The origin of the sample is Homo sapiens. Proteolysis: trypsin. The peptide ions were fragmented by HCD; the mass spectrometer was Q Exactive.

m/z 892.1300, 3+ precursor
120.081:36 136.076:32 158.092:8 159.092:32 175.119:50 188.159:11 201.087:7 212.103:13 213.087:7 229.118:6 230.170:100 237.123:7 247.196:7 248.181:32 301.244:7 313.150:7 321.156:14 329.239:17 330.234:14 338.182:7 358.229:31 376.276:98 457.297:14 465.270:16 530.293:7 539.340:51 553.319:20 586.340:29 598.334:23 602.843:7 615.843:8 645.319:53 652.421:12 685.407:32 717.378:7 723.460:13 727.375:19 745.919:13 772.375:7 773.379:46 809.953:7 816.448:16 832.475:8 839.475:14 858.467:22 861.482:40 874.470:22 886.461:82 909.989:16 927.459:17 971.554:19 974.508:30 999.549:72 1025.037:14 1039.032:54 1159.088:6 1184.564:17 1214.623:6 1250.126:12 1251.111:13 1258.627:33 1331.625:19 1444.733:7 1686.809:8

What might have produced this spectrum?
(+229.16)-QVEVFRQNLFQEAEEFLYR
Confidence: confident
Alternatives: none close

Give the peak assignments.
120.081 -> imm. F, 136.076 -> imm. Y, 158.092 -> y1-NH3, 175.119 -> y1, 201.087 -> internal EA, 229.118 -> internal VE, 230.170 -> tag ion, 321.156 -> y2-NH3, 330.234 -> a1, 338.182 -> y2, 358.229 -> b1, 457.297 -> b2, 586.340 -> b3, 598.334 -> y4, 615.843 -> b8++, 685.407 -> b4, 727.375 -> y5, 745.919 -> b10++, 809.953 -> b11++, 832.475 -> b5, 874.470 -> b12++, 886.461 -> precursor-NH3+++, 909.989 -> b13++, 927.459 -> y7, 971.554 -> b6-NH3, 974.508 -> b14++, 1039.032 -> b15++, 1159.088 -> y18++, 1184.564 -> y9, 1331.625 -> y10, 1686.809 -> y13

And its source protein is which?
Proteasome activator complex subunit 2 (PSME2, Q9UL46), residues 16 to 34.

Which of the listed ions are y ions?
y1, y2, y4, y5, y7, y9, y10, y13 and y18.

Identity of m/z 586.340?
For m/z 586.340, the assignment is b3: the first 3 residues (QVE), charge 1+.